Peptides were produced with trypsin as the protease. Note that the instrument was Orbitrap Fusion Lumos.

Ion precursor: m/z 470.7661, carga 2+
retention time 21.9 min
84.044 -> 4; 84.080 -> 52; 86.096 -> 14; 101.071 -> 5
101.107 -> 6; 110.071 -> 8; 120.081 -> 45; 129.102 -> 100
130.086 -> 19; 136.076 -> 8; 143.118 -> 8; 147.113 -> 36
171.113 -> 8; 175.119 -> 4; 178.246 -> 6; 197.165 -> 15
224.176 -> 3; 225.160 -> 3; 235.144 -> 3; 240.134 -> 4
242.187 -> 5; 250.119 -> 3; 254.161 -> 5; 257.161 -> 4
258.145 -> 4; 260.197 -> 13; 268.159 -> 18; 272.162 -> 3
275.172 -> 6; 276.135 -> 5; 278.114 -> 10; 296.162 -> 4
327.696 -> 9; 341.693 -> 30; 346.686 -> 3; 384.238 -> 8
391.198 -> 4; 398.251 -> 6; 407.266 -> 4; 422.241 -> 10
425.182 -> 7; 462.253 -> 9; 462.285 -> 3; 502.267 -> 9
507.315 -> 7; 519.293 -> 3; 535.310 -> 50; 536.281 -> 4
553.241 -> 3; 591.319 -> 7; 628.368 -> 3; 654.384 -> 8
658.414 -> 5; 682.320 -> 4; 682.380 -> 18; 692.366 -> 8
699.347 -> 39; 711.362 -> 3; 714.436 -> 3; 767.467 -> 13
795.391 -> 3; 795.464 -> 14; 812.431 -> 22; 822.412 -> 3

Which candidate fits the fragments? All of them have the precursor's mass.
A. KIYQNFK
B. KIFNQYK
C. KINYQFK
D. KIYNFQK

KIYNFQK, labeled D. The matched b and y ions number 5 for A, 4 for B, 6 for C and 8 for D.

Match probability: 99%
Explained peaks: 147.113 [y1], 275.172 [y2], 422.241 [y3], 536.281 [y4], 699.347 [y5], 812.431 [y6], 242.187 [b2], 519.293 [b4], 129.102 [y1-H2O], 130.086 [y1-NH3], 257.161 [y2-H2O], 258.145 [y2-NH3], 682.320 [y5-NH3], 224.176 [b2-H2O], 225.160 [b2-NH3], 502.267 [b4-NH3], 101.107 [a1], 462.253 [precursor-NH3^2+], 391.198 [internal IYN], 425.182 [internal YNF], 553.241 [internal YNFQ], 84.044 [imm Q-NH3], 84.080 [imm K-NH3], 86.096 [imm L/I], 101.071 [imm Q], 120.081 [imm F], 136.076 [imm Y]
Probable co-eluting peptide: RLQHFLK, 2+, precursor 471.29. Ions: 260.197 [y2], 398.251 [b3], 407.266 [y3], 535.310 [b4], 682.380 [b5], 795.464 [b6]